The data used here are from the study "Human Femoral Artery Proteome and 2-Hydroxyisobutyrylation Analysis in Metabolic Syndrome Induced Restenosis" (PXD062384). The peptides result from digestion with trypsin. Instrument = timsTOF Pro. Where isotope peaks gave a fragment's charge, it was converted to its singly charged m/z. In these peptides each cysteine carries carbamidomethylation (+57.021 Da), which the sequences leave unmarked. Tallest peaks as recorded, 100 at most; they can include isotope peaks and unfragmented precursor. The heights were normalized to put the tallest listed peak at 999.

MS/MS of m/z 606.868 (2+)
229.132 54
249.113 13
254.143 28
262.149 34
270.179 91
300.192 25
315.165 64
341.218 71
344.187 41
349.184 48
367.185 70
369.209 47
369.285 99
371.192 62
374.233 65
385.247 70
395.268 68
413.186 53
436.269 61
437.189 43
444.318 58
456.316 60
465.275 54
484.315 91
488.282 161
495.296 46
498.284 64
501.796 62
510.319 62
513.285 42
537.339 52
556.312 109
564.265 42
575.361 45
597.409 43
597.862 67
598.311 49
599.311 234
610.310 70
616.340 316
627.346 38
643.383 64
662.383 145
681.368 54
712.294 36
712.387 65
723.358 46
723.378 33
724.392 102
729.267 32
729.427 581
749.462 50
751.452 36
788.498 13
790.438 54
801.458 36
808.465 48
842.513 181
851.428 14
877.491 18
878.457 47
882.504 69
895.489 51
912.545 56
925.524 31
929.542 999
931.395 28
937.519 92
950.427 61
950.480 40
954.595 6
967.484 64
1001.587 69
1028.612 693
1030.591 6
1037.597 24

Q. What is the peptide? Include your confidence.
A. ALVSLLQNLNK
Match probability: 0.99

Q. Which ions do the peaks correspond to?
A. y8 929.542, y9 1028.612, y6 729.427, y5 616.340, y5-NH3 599.311, y7 842.513, y4 488.282, b5 484.315, precursor-H2O²⁺ 597.862, a5 456.316, y8²⁺ 465.275, int(LVS) 300.192

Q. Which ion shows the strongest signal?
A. The peak at m/z 929.542 is assigned to y8, which represents the last 8 residues (SLLQNLNK), charge 1+.